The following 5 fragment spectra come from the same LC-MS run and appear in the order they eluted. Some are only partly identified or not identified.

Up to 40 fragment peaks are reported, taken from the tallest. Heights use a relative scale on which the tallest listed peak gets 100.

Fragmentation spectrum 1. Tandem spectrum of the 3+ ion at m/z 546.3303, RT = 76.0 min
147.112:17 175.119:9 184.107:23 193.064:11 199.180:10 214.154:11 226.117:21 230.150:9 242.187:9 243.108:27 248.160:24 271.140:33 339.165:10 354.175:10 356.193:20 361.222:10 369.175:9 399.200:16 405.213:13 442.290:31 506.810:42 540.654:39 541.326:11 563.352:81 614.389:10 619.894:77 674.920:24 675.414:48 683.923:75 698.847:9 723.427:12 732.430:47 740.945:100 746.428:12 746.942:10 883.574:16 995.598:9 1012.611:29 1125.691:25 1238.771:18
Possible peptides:
  (cam)-VNQLIEIRPGIVTK - leaning
Precursor neutral mass: 1635.969 Da
Annotation: y1 (147.112), y2-H2O (230.150), int. NQ (243.108), y2 (248.160), b2 (271.140), int. NQL (356.193), b3 (399.200), y8^2 (442.290), y9^2 (506.810), p-NH3^3 (540.654), y10^2 (563.352), y6 (614.389), y11^2 (619.894), y12-H2O^2 (674.920), y12-NH3^2 (675.414), y12^2 (683.923), y13-NH3^2 (732.430), y13^2 (740.945), y8 (883.574), y9 (1012.611), y10 (1125.691), y11 (1238.771)

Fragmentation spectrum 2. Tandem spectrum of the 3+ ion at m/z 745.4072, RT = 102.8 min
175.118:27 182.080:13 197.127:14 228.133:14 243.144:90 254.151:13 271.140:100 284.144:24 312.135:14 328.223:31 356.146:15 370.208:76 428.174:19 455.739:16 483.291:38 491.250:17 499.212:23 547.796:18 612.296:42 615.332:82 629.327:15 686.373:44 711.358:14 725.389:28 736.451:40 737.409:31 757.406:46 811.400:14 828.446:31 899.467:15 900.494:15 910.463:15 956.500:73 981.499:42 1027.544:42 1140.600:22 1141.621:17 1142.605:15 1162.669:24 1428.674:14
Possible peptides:
  (cam)-NVVLPTGGDAIIAGAAAAPEEIK - leaning
Precursor neutral mass: 2233.200 Da
Annotation: a2 (243.144), b2 (271.140), int. PEE (356.146), b3 (370.208), int. PTGGD (428.174), b4 (483.291), int. PTGGDA (499.212), y5 (615.332), y6 (686.373), y7 (757.406), y8 (828.446), b9 (910.463), y10 (956.500), b10 (981.499), y11 (1027.544)

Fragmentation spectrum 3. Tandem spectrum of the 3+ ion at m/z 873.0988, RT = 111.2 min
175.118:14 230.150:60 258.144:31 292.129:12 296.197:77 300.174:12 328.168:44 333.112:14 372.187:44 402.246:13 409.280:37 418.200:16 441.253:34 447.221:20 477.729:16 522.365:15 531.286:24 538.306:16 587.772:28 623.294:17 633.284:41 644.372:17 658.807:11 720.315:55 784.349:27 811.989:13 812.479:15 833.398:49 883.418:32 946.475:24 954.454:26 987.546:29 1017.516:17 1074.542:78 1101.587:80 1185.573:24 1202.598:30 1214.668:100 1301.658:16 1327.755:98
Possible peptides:
  (cam)-SINPDEAVAYGAAVQGAILSGEGNEK - tentative
Precursor neutral mass: 2616.275 Da
Annotation: a2 (230.150), b2 (258.144), int. AYG (292.129), b3 (372.187), y4 (447.221), y6 (633.284), y7 (720.315), b7 (784.349), y8 (833.398), b8 (883.418), y9 (946.475), b9 (954.454), y10 (1017.516), y11 (1074.542), y12-NH3 (1185.573), y12 (1202.598), y13 (1301.658)

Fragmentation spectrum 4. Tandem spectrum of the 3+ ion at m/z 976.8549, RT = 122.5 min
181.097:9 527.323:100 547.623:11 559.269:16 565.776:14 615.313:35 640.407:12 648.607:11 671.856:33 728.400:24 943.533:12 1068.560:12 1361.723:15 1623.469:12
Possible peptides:
  IPC(cam)VGPH(cam)PTNVILLAC(cam)DAFGVLPPVSK - doubtful
  (cam)-IPC(cam)VGPHPTNVILLAC(cam)DAFGVLPPVSK - doubtful
Precursor neutral mass: 2927.543 Da
Annotation under the best match: y5 (527.323), b10^2 (565.776), b11^2 (615.313), y6 (640.407), b12^2 (671.856), b13^2 (728.400)

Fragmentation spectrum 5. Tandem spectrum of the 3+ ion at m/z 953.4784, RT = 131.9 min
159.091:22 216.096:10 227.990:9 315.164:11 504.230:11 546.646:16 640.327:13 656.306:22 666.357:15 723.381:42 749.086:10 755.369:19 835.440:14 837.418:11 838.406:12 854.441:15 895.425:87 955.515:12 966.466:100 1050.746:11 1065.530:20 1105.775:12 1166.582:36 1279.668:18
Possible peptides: unidentified
Precursor neutral mass: 2857.413 Da

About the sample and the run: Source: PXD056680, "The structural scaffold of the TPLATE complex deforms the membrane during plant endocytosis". The sample was prepared from Arabidopsis thaliana. The study determines the structure and flexibility of the plant TPLATE endocytic complex by integrative structural approaches including crosslinking mass spectrometry. The proteins had been digested by trypsin.